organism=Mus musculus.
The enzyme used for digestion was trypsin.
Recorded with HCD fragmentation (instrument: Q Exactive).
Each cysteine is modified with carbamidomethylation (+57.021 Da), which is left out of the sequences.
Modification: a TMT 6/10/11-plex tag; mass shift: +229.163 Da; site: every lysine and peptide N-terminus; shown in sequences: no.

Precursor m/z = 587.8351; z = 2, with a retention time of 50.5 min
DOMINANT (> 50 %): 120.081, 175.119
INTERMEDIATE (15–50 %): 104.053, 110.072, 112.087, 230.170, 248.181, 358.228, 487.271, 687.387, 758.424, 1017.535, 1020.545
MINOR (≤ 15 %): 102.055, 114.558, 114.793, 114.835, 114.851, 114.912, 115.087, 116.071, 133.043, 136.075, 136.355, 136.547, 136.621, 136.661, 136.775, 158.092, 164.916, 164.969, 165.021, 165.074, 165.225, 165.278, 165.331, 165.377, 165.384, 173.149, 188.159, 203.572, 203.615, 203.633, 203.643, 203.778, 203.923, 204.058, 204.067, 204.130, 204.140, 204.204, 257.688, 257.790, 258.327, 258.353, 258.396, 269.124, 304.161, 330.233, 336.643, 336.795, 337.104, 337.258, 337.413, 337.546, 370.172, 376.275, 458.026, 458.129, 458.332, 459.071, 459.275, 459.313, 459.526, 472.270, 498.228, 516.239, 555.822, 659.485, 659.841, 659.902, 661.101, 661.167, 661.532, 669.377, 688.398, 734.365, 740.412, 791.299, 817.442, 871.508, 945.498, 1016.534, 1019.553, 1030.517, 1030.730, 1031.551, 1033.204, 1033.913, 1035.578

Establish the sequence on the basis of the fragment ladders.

From precursor m/z 587.8351 and charge 2+, the neutral mass comes to 1173.656 Da.

Beginning at water plus a proton (19.018), read the y ions from the C-terminus:
y1 175.119: +156.101 = R
y2 304.161: +129.042 = E
y? 688.398: +384.237 = a stretch that the mass alone does not identify
y? 817.442: +129.044 = E
The gap from the last y ion to the whole peptide (MH+) is 357.22, which corresponds to Q with the terminal +229.16

b ladder from the N-terminus, baseline proton = 1.007:
b1 358.228: +357.221 = Q with the terminal +229.16
b2 487.271: +129.043 = E
b4 687.387: +200.116 = possibly L/I + S, or T + V (order not shown)
b5 758.424: +71.037 = A
b6 871.508: +113.084 = L/I
From the last b ion to the whole peptide (MH+ - H2O): 285.14 = possibly E + R, or V + W (order not shown)

Sequence with mass gaps: QE{200.116}ALER. Leu and Ile weigh the same, so both are written L.

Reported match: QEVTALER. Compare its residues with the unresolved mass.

VT accounts for the 200.116 gap (calc. 200.116).
Calculated mass 1173.656 Da; observed 1173.656 Da.

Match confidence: 98%
Fragment ions:
| m/z | ion |
|---|---|
| 102.055 | imm(E) |
| 112.087 | imm(R-17) |
| 158.092 | y1-17 |
| 175.119 | y1 |
| 230.170 | intact tag |
| 304.161 | y2 |
| 330.233 | a1 |
| 358.228 | b1 |
| 459.275 | a2 |
| 487.271 | b2 |
| 669.377 | b4-18 |
| 687.387 | b4 |
| 688.398 | y6 |
| 740.412 | b5-18 |
| 758.424 | b5 |
| 817.442 | y7 |
| 871.508 | b6 |